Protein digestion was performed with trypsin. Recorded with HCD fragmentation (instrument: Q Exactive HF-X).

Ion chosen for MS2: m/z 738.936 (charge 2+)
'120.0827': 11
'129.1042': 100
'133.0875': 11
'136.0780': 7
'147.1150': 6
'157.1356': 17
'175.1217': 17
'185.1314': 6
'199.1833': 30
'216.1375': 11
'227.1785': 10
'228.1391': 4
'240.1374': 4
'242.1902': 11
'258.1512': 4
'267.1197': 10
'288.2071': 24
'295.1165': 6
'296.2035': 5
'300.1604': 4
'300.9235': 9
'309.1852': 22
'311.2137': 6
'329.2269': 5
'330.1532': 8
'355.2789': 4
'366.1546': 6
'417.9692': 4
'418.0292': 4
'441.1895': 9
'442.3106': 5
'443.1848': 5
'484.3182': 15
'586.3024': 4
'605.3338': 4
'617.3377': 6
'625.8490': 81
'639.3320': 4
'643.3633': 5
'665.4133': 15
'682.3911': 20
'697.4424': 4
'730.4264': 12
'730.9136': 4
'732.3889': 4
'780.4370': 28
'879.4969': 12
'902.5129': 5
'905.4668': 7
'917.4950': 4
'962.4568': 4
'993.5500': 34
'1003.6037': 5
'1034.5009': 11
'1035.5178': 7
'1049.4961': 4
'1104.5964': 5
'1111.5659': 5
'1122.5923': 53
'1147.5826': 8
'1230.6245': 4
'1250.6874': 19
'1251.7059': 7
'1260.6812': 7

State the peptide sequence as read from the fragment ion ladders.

The precursor is at m/z 738.936, its charge is 2+, and its neutral mass is 1475.857 Da.

y series, read from the C-terminus, starting from water plus a proton (19.018):
y1 175.1217: +156.1039 = R
y2 288.2071: +113.0854 = L/I
y ion 665.4133: +377.2062 = a gap, left open
y ion 780.4370: +115.0237 = D
y ion 879.4969: +99.0599 = V
y ion 993.5500: +114.0531 = N
y ion 1122.5923: +129.0423 = E
y ion 1250.6874: +128.0951 = K
From the final y ion to the whole peptide (MH+): 226.18 = perhaps L/I + L/I

Reading the b ions from the N-terminus, with a proton (1.007) as the start:
b2 227.1785: +226.1712 = perhaps L/I + L/I
b3 355.2789: +128.1004 = K
b4 484.3182: +129.0393 = E

These singly charged ions give only part of the sequence: <226.1712>KENVD<377.2062>LR. Mass does not tell L from I, so L stands for either.

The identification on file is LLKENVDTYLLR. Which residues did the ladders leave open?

- LL: calculated 226.168, observed 226.1712
- TYL: calculated 377.195, observed 377.2062
The peptide's calculated mass is 1475.835 Da.

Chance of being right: 0.99
Peak labels:
imm(Y) 136.0780
y1 175.1217
a2 199.1833
b2 227.1785
int(LK) 242.1902
y2 288.2071
b3 355.2789
b4 484.3182
y10-NH3^2 617.3377
y10^2 625.8490
b11-NH3^2 643.3633
y5 665.4133
y11^2 682.3911
precursor-NH3^2 730.4264
y6 780.4370
y7 879.4969
y8 993.5500
y9 1122.5923
y10 1250.6874
Likely also present: SKLIENWTTDLR (2+, m/z 738.40): b2 216.1375, b4 442.3106, y5 605.3338, y8 1034.5009, y9 1147.5826, y10 1260.6812